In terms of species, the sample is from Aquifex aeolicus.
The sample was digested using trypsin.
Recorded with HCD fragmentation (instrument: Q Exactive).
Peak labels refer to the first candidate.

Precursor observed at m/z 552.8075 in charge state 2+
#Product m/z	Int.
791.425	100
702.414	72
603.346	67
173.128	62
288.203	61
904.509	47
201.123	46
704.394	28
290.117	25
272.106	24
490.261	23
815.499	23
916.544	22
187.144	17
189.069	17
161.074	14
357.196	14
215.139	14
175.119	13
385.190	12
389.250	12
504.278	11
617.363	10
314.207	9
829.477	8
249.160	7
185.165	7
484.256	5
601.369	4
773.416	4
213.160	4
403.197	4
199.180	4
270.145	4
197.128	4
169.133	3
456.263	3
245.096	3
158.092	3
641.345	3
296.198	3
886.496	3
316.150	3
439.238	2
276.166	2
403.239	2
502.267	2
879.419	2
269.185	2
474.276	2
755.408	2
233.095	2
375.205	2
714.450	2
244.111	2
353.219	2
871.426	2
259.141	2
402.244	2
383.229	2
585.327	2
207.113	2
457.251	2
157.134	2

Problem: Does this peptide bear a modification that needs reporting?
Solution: None to report.

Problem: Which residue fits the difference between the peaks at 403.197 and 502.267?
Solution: Gap of 99.070 observed, consistent with residue mass 99.068 for valine (V).

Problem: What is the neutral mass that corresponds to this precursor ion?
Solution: M = (m/z − 1.00728) × 2 = 1103.600 Da.

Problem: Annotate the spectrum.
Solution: 175.119 = y1 +R, 288.203 = y2 +L, 490.261 = y4 +SD, 603.346 = y5 +L, 702.414 = y6 +V, 815.499 = y7 +L, 916.544 = y8 +T, 189.069 = b2 +GM, 290.117 = b3 +T, 403.197 = b4 +L, 502.267 = b5 +V, 158.092 = y1-17, 272.106 = b3-18, 385.190 = b4-18, 484.256 = b5-18, 161.074 = a2, 375.205 = a4, 474.276 = a5, 185.165 = LV-28 internal, 187.144 = TL-28 internal, 197.128 = TL-18 internal, 213.160 = LV internal, 215.139 = TL internal, 233.095 = MT internal, 316.150 = LSD internal

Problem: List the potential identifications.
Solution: GMTLVLSDLR (very strong, 99%)
Likely also present: SLISSLDLTR/2 at m/z 552.82, with 201.123 = b2, 276.166 = y2, 314.207 = b3, 389.250 = y3, 504.278 = y4, 617.363 = y5, 704.394 = y6, 791.425 = y7, 904.509 = y8